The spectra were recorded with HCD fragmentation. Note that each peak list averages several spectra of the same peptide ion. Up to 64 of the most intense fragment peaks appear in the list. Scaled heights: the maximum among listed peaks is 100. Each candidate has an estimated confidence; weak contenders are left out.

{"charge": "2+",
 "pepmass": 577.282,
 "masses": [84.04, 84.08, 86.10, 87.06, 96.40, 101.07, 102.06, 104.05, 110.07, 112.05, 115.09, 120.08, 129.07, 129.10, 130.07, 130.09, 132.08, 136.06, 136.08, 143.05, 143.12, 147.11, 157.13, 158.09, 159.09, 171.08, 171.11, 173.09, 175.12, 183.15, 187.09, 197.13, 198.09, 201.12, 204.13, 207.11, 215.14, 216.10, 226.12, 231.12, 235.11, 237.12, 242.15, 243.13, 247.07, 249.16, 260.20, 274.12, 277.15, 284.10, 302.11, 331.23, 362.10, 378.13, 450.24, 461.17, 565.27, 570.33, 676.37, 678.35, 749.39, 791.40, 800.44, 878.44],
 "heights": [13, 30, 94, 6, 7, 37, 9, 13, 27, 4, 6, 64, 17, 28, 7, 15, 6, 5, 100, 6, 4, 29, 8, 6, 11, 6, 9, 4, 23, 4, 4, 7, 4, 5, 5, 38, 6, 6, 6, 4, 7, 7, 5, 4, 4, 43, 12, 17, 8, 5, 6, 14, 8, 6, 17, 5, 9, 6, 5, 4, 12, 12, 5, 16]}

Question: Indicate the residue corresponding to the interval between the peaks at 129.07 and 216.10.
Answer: Observed 87.03, residue mass 87.03, matched to serine (S).

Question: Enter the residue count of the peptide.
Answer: 11 residues.

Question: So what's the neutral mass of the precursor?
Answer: Result 1152.549 Da; calc: (m/z − 1.00728) × 2.

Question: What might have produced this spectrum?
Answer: {"GASFDDMVALK": "secure, 99%"}

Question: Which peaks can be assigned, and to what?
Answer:
84.08 → Imm-K-NH3
86.10 → Imm-L/I
101.07 → a(2)
104.05 → Imm-M
120.08 → Imm-F
129.07 → b(2)
129.10 → y(1)-H2O
130.09 → y(1)-NH3
147.11 → y(1)
198.09 → b(3)-H2O
216.10 → b(3)
260.20 → y(2)
331.23 → y(3)
362.10 → DDM internal
378.13 → FDD internal
461.17 → DDMV internal
676.37 → y(6)
791.40 → y(7)

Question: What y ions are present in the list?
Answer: y1, y2, y3, y6 and y7.

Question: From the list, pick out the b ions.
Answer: b2 and b3.